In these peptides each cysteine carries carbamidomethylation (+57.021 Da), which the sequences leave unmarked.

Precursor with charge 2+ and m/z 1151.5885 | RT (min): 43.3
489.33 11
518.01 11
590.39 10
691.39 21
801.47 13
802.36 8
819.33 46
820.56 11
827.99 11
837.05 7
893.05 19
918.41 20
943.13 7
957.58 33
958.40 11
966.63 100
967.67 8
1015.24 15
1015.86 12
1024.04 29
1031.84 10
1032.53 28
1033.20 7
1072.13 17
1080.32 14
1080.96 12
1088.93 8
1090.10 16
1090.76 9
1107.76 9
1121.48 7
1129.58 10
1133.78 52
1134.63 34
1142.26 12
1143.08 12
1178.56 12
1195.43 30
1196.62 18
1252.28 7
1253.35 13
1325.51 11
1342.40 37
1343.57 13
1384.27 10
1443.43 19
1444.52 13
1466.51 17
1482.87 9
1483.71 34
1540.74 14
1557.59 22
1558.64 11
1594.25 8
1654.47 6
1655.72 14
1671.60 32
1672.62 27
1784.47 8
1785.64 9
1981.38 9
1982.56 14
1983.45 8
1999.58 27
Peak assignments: 489.33 y4 | 590.39 y5 +T | 691.39 y6 +T | 819.33 y7 +Q | 918.41 y8 +V | 1032.53 y9 +N | 1195.43 y10 +Y | 1342.40 y11 +F | 1443.43 y12 +T | 1557.59 y13 +N | 1671.60 y14 +N | 1784.47 y15 +L | 893.05 y15^2 | 966.63 y16^2 +F | 1024.04 y17^2 +D | 1080.32 y18^2 +I | 518.01 b5 | 1384.27 b12 | 1483.71 b13 +V | 1999.58 b18 | 1325.51 y11-NH3 | 1654.47 y14-NH3 | 957.58 y16-H2O^2 | 943.13 b9-NH3 | 1252.28 b11-H2O | 1253.35 b11-NH3 | 1466.51 b13-NH3 | 1142.26 parent-H2O^2 | 1196.62 y10 iso1 | 1343.57 y11 iso1 | 1444.52 y12 iso1 | 1558.64 y13 iso1 | 1672.62 y14 iso1 | 1785.64 y15 iso1
Plausible peptides: {"AAIDFLNNTFYNVQTTADRK": "99%"}
Modifications: none
Molecular formula: C102H156N28O33
Calculated monoisotopic mass: 2301.1390 Da
Precursor error: +10.2 ppm
Measured neutral mass: 2301.162 Da

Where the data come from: The sample material stems from Trichococcus patagoniensis. Digested with trypsin. Mass spectrometer: LTQ Orbitrap. Fragmentation method: CID. Fragment tolerance: 0.5 m/z.